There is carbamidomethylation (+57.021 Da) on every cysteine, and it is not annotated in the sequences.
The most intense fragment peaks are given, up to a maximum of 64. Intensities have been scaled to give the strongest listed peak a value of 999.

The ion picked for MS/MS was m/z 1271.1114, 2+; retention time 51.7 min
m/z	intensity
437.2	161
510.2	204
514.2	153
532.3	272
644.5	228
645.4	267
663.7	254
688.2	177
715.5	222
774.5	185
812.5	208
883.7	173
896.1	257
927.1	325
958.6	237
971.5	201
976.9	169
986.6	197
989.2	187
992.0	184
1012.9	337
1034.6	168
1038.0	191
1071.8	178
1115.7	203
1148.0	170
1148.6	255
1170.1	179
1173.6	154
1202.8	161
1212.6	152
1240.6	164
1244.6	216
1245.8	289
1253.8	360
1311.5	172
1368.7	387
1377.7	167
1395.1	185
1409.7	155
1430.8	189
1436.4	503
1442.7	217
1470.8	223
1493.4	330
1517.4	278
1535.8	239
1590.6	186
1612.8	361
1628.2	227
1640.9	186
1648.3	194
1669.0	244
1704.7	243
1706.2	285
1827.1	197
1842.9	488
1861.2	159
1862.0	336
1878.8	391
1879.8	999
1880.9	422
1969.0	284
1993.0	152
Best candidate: SFDSLISSNCTEELENAGVEVLK (very high)
Modifications: only the fixed ones; Elemental formula: C107H173N27O42S; Bond coverage: 10 of 22; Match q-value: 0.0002; Taxon: Rattus norvegicus; Residues whose order the peaks leave open: S1-S4, E15-N16, G18-K23
Assignments:
- 1879.8: b17-H2O+
- 1880.9: b17-H2O+ 13C
- 1878.8: y17+
- 532.3: b5-H2O+
- 645.4: b6-H2O+
- 1704.7: y15+
- 958.6: y9+
- 644.5: y6+
- 1470.8: b13+
- 715.5: y7+
- 812.5: y8-NH3+
- 1430.8: y13+
- 1590.6: y14+
- 1071.8: y10+
- 437.2: b4+
- 1212.6: b11+

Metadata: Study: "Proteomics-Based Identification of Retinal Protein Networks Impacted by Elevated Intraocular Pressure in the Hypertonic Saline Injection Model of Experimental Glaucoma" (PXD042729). The biological material was derived from Rattus norvegicus. Experimental condition: strain: Brown Norway; material: retina. The digest was prepared with trypsin. The instrument in this experiment was LTQ Orbitrap Velos. Fragment masses are of low resolution, good to about 0.5 m/z.